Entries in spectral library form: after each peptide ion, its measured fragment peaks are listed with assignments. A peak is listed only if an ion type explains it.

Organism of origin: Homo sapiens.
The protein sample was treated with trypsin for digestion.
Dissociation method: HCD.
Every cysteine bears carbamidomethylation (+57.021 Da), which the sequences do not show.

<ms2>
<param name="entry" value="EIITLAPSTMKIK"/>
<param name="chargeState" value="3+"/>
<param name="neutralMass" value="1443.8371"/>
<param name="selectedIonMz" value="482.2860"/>
<mass>129.102 130.086 147.112 215.139 225.123 243.132 260.196 286.176 393.730 402.737 438.253 545.323 620.380 707.409 804.465 875.506</mass>
<int>384 75 191 1000 46 50 77 72 45 609 177 52 59 187 655 265</int>
<ion>"y1-18" "y1-17" "y1" "a2" "b2-18" "b2" "y2" "int TLA" "y7-18^2" "y7^2" "y8^2" "y10^2" "y5" "y6" "y7" "y8"</ion>
</ms2>
Posterior probability: 99%